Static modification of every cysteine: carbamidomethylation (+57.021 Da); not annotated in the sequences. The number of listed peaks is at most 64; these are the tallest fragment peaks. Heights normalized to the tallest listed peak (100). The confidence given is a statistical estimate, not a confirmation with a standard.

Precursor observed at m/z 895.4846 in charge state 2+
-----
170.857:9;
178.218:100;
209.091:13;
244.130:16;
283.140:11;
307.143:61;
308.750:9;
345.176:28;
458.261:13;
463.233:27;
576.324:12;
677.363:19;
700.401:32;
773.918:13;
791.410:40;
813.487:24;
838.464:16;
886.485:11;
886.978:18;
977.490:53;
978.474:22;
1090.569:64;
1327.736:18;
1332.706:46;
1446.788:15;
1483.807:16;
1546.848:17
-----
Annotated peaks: 1090.569 -> y9, 307.143 -> y2, 977.490 -> y8, 1332.706 -> y10, 791.410 -> y7, 700.401 -> b5, 345.176 -> b3, 463.233 -> y4, 813.487 -> b6, 677.363 -> y6, 886.978 -> precursor-NH3²⁺, 1327.736 -> b10, 1546.848 -> y12, 1483.807 -> b12, 244.130 -> b2, 773.918 -> y12²⁺, 458.261 -> b4, 576.324 -> y5, 886.485 -> precursor-H2O²⁺
Rank 1: DKTIK(gg)LWNTLGVCK (high)
Modifications: a diglycine remnant of ubiquitin on K5 | Formula: C79H132N22O23S | Calculated mass: 1788.9556 Da | Matched intensity: 73% | Backbone bonds with an ion: 10 of 13 | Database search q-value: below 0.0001 | Observed mass: 1788.955 Da | Order taken from the database: D1-K2, G11-V12, C13-K14

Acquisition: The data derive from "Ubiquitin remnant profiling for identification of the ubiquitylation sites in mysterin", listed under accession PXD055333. The sample was prepared from Homo sapiens. Peptides were generated by digestion with trypsin. Spectra were recorded on Orbitrap Fusion Lumos using HCD fragmentation.